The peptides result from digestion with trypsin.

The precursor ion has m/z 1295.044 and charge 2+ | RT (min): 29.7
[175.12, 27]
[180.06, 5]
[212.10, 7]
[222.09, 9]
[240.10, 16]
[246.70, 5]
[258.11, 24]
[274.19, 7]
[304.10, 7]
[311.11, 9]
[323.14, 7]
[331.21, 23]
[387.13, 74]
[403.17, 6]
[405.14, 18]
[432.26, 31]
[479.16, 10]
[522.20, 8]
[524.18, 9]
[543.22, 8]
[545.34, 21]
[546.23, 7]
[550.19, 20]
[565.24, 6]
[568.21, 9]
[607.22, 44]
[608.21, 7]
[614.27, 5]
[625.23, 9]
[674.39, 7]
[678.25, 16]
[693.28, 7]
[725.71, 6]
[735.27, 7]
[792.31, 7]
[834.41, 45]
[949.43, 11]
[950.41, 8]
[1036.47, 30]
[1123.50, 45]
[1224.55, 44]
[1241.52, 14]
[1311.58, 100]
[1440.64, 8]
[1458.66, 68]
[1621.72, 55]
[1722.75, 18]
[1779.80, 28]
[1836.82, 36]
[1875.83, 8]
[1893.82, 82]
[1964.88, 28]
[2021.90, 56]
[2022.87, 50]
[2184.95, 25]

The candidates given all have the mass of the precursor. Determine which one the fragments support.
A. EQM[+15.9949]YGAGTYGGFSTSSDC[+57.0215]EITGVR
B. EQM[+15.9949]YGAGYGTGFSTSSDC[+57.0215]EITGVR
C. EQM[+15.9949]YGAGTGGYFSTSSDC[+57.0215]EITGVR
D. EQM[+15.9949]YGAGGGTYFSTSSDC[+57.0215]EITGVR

D (EQM[+15.9949]YGAGGGTYFSTSSDC[+57.0215]EITGVR). Ion types: b and y; matched: 22 for A, 22 for B, 23 for C and 25 for D.

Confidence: secure, 99%
Peaks accounted for:
* 175.12 = y1 +R
* 274.19 = y2 +V
* 331.21 = y3 +G
* 432.26 = y4 +T
* 545.34 = y5 +I
* 674.39 = y6 +E
* 834.41 = y7 +C[+57.0215]
* 949.43 = y8 +D
* 1036.47 = y9 +S
* 1123.50 = y10 +S
* 1224.55 = y11 +T
* 1311.58 = y12 +S
* 1458.66 = y13 +F
* 1621.72 = y14 +Y
* 1722.75 = y15 +T
* 1779.80 = y16 +G
* 1836.82 = y17 +G
* 1893.82 = y18 +G
* 1964.88 = y19 +A
* 2021.90 = y20 +G
* 2184.95 = y21 +Y
* 258.11 = b2 +EQ
* 405.14 = b3 +M[+15.9949]
* 568.21 = b4 +Y
* 625.23 = b5 +G
* 1440.64 = y13-18
* 1875.83 = y18-18
* 240.10 = b2-18
* 387.13 = b3-18
* 550.19 = b4-18
* 607.22 = b5-18
* 608.21 = b5-17
* 678.25 = b6-18
* 735.27 = b7-18
* 792.31 = b8-18
* 311.11 = internal M[+15.9949]Y
* 403.17 = internal C[+57.0215]EI